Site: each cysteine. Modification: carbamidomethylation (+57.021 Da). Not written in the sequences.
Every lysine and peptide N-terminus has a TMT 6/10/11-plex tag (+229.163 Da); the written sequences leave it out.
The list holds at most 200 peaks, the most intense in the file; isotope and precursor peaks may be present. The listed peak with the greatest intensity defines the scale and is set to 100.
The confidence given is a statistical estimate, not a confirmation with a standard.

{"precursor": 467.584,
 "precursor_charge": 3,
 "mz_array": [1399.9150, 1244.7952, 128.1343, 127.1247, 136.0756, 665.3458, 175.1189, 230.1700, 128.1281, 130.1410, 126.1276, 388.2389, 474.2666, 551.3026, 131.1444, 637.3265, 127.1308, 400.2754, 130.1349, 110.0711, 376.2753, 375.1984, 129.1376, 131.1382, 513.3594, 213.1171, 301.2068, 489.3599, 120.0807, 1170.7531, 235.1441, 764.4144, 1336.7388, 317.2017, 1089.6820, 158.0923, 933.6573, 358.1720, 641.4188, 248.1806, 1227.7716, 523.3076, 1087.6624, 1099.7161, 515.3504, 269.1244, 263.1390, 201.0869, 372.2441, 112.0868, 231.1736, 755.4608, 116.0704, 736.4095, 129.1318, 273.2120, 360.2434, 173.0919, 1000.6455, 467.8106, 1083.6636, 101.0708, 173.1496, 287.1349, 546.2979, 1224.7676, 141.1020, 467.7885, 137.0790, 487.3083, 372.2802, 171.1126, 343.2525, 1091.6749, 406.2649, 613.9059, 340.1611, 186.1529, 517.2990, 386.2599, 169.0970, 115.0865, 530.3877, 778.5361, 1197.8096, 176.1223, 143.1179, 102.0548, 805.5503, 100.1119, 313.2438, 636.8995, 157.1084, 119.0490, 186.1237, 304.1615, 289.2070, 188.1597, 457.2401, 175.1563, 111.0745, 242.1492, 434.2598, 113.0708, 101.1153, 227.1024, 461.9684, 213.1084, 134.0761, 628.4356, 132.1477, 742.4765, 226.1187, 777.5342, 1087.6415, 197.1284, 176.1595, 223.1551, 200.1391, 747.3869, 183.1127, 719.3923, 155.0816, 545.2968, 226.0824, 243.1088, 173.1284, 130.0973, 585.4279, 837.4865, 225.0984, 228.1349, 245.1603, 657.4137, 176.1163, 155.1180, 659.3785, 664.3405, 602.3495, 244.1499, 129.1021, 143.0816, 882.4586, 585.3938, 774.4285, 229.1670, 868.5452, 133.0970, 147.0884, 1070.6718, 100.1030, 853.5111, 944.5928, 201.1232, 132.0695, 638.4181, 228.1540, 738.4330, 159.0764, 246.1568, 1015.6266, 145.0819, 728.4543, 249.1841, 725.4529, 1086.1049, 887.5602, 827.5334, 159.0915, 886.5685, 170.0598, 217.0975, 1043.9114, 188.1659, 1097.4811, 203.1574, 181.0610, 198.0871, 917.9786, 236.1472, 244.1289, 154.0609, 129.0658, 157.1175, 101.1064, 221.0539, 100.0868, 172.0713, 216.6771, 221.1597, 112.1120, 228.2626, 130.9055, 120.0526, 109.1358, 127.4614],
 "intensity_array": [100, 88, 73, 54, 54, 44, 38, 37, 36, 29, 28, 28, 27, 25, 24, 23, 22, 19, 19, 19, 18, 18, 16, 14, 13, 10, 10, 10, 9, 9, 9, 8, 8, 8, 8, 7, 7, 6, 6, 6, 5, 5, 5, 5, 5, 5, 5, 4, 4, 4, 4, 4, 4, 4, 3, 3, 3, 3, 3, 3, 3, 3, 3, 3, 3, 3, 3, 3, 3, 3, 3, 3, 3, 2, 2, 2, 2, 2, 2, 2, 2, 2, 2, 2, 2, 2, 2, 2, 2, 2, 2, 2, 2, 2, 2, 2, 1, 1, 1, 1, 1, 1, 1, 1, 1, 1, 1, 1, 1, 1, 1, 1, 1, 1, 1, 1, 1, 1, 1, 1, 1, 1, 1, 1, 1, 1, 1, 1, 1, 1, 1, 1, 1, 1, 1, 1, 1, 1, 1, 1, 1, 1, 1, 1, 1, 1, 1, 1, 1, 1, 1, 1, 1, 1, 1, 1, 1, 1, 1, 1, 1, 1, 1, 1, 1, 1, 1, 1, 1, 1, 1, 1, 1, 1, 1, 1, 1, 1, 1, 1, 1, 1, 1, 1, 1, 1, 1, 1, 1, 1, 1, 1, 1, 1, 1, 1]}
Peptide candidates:
1. SAYNVYVAER: 99%
Modified residues: only the fixed ones | Formula: C60[13C]4H98N15[15N]O19 | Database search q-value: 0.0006 | Protein match: Transcription factor A, mitochondrial (TFAM, Q00059) | Position in protein: 160-169 | Organism: Homo sapiens | Observed mass: 1399.730 Da
Annotated peaks: 128.1343 reporter ion, 127.1247 reporter ion, 136.0756 immonium Y, 665.3458 b4, 175.1189 y1, 230.1700 tag ion, 128.1281 reporter ion, 130.1410 reporter ion, 126.1276 reporter ion, 388.2389 b2, 474.2666 y4, 551.3026 b3, 131.1444 reporter ion, 637.3265 y5, 127.1308 reporter ion, 130.1349 reporter ion, 375.1984 y3, 129.1376 reporter ion, 131.1382 reporter ion, 764.4144 b5, 317.2017 b1, 158.0923 y1-NH3, 358.1720 y3-NH3, 523.3076 a3, 112.0868 immonium R-NH3, 231.1736 tag ion isotope, 129.1318 reporter ion, 360.2434 a2, 287.1349 y2-NH3, 137.0790 immonium Y isotope, 176.1223 y1 isotope, 102.0548 immonium E, 157.1084 y1-H2O, 304.1615 y2, 289.2070 a1, 457.2401 y4-NH3, 132.1477 reporter ion isotope, 747.3869 b5-NH3

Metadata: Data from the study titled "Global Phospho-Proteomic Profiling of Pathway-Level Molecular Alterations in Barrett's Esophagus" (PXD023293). The sample derives from Homo sapiens. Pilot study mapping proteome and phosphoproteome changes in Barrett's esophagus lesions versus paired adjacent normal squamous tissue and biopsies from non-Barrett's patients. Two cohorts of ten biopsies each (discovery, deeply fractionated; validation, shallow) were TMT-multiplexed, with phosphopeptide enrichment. Sample conditions: material: esophageal biopsy; multiplexed: Barrett's esophagus, paired adjacent normal and non-Barrett's control biopsies. The peptides result from digestion with trypsin. For these measurements the instrument was Q Exactive HF-X. Processing: isotope clusters collapsed and converted to charge 1; other peaks left as measured.